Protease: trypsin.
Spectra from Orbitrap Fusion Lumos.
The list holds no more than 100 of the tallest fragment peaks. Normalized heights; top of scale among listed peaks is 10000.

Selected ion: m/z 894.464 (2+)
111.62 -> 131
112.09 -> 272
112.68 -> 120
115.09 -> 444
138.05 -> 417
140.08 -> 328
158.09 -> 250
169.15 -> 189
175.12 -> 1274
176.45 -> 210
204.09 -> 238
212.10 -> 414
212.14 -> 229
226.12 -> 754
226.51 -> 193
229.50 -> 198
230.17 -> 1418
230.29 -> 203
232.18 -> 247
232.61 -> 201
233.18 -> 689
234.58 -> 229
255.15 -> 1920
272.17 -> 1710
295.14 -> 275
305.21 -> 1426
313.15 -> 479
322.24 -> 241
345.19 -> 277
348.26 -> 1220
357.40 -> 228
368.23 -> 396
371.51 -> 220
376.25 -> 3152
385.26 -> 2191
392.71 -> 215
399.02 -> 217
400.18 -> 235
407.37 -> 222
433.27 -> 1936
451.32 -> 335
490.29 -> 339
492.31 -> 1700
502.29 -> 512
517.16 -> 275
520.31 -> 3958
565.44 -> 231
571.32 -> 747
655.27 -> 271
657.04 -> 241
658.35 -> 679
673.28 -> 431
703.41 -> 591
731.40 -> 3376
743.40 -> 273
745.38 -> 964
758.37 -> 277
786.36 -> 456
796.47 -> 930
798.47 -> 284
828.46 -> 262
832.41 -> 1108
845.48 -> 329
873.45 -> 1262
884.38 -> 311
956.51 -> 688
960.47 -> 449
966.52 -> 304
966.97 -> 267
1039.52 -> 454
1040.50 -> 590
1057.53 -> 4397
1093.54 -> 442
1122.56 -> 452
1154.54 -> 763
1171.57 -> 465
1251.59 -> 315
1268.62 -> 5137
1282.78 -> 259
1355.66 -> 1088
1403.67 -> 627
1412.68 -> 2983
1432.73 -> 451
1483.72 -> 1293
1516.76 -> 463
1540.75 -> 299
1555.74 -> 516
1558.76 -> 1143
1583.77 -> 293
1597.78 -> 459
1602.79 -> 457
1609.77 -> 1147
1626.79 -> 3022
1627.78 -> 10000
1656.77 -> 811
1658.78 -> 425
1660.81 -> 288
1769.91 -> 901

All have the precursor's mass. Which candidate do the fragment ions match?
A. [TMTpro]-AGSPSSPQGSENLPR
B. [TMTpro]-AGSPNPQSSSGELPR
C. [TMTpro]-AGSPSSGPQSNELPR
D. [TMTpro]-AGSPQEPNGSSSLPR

The answer is B. Matched b and y ions by option: 12 for A, 21 for B, 12 for C and 12 for D.

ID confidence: 0.99
Fragment ions:
m/z 112.09: imm R-NH3
m/z 158.09: y1-NH3
m/z 175.12: y1
m/z 212.10: internal-PN
m/z 226.12: internal-PQ
m/z 255.15: y2-NH3
m/z 272.17: y2
m/z 295.14: internal-PQS-H2O
m/z 305.21: cleaved tag
m/z 313.15: internal-PQS
m/z 348.26: a1
m/z 368.23: y3-NH3
m/z 376.25: b1
m/z 385.26: y3
m/z 400.18: internal-PQSS
m/z 433.27: b2
m/z 492.31: a3
m/z 502.29: b3-H2O
m/z 520.31: b3
m/z 571.32: y5
m/z 658.35: y6
m/z 703.41: a5
m/z 731.40: b5
m/z 745.38: y7
m/z 828.46: b6
m/z 832.41: y8
m/z 956.51: b7
m/z 960.47: y9
m/z 1039.52: y10-H2O
m/z 1040.50: y10-NH3
m/z 1057.53: y10
m/z 1154.54: y11-NH3
m/z 1171.57: y11
m/z 1251.59: y12-NH3
m/z 1268.62: y12
m/z 1355.66: y13
m/z 1403.67: b12
m/z 1412.68: y14
m/z 1516.76: b13